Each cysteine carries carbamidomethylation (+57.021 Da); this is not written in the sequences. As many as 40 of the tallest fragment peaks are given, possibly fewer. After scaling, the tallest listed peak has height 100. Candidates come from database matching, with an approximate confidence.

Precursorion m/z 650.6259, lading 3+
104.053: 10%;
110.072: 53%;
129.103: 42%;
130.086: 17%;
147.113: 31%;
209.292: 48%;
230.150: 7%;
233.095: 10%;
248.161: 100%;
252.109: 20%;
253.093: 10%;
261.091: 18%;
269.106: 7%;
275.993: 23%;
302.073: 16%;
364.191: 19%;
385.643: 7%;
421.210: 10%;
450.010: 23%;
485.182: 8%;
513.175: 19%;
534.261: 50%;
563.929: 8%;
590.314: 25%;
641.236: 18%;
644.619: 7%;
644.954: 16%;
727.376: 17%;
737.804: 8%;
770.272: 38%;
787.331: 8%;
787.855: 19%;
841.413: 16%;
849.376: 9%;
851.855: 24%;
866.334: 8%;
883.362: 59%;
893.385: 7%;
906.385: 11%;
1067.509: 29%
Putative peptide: MEDHQELPENHNVETK
Probability: 0.99
Alternatives: nothing close
Modified residues: none; Monoisotopic mass: 1948.8585 Da; Matched intensity: 82%; Measured neutral mass: 1948.856 Da; Stretches of unproven order: M1-E2, D3-H4, P8-E9
What each peak is:
- 104.053: M immonium
- 110.072: H immonium
- 129.103: y1-H2O
- 130.086: y1-NH3
- 147.113: y1
- 230.150: y2-H2O
- 233.095: a2
- 248.161: y2
- 252.109: internal-NH
- 253.093: internal-DH
- 261.091: b2
- 364.191: y6²⁺
- 385.643: b6²⁺
- 421.210: y7²⁺
- 485.182: a4
- 513.175: b4
- 534.261: y9²⁺
- 563.929: y14³⁺
- 590.314: y5
- 641.236: b5
- 644.619: p-H2O³⁺
- 644.954: p-NH3³⁺
- 727.376: y6
- 737.804: b12²⁺
- 770.272: b6
- 787.331: b13²⁺
- 841.413: y7
- 851.855: b14²⁺
- 866.334: b7-NH3
- 883.362: b7
- 893.385: b15-H2O²⁺
- 1067.509: y9

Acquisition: Organism of origin: Arabidopsis thaliana. The sample: strain: Columbia-0; genotype: wild type. Digestion enzyme: trypsin. Acquisition details: instrument Q Exactive HF, fragmentation HCD.